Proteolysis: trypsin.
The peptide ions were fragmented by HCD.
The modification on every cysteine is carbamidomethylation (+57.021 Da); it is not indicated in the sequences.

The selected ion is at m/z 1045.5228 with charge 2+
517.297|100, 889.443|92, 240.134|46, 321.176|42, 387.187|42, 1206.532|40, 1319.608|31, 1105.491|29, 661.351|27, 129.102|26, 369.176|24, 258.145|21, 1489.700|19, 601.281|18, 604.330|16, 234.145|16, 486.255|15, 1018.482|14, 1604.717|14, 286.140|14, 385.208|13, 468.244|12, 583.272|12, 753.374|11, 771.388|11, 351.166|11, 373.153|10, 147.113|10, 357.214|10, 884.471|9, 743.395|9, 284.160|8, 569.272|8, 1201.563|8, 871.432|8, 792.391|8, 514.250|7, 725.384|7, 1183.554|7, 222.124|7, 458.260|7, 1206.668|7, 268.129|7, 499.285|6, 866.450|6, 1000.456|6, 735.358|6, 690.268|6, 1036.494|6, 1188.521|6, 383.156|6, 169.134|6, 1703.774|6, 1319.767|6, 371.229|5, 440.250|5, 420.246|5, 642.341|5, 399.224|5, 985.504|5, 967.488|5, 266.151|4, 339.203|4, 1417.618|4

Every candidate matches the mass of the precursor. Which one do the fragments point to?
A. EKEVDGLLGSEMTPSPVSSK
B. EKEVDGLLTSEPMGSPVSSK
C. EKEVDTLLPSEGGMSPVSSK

B, i.e. EKEVDGLLTSEPMGSPVSSK.

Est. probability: 0.99
Fragment assignments:
  129.102 y1-18
  147.113 y1
  234.145 y2
  240.134 b2-18
  258.145 b2
  266.151 int. SPV-18
  284.160 int. SPV
  286.140 int. DGL
  321.176 y3
  339.203 int. KEV-18
  357.214 int. KEV
  369.176 b3-18
  373.153 int. PMGS
  385.208 int. VDGL
  387.187 b3
  399.224 int. DGLL
  420.246 y4
  458.260 a4
  468.244 b4-18
  486.255 b4
  499.285 y5-18
  517.297 y5
  569.272 int. PMGSPV
  583.272 b5-18
  601.281 b5
  604.330 y6
  661.351 y7
  743.395 a7
  753.374 b7-18
  771.388 b7
  792.391 y8
  871.432 y9-18
  884.471 b8
  889.443 y9
  1018.482 y10